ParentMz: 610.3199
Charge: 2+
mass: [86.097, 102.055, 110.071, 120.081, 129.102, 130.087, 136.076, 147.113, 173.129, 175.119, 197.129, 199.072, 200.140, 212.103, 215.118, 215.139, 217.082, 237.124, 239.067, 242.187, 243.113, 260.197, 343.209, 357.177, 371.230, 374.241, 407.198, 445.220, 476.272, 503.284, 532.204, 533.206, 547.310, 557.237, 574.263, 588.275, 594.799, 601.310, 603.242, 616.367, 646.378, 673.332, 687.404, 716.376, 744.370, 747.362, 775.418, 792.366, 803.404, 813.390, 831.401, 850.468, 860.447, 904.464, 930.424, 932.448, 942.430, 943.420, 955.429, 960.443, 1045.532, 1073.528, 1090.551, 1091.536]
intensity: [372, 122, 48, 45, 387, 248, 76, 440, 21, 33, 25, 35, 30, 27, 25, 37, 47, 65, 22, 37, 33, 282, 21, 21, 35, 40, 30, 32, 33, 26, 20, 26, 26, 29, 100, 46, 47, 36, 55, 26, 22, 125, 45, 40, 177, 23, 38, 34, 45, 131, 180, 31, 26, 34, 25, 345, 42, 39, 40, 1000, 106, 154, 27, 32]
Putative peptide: KNW(+15.99)VAESELK
Posterior probability: 75%
Other possibilities: -
Observed mass: 1218.625 Da
What each peak is: 147.113 -> y1; 260.197 -> y2; 476.272 -> y4; 775.418 -> y7; 1091.536 -> y9; 445.220 -> b3; 744.370 -> b6; 831.401 -> b7; 960.443 -> b8; 1073.528 -> b9; 129.102 -> y1-18; 130.087 -> y1-17; 242.187 -> y2-18; 371.230 -> y3-18; 813.390 -> b7-18; 407.198 -> b7-18^2+; 942.430 -> b8-18; 943.420 -> b8-17; 716.376 -> a6; 803.404 -> a7; 932.448 -> a8; 1045.532 -> a9; 601.310 -> precursor-18^2+; 199.072 -> int(ES-18); 217.082 -> int(ES); 86.097 -> imm. L/I; 102.055 -> imm. E

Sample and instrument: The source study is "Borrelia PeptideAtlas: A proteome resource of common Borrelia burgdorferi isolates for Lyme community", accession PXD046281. Species of origin: Borreliella burgdorferi. Experimental condition: run type: fraction series; strain: B31-5A4; extract: total proteome, high pH reversed-phase fractionation; fraction: fraction 9.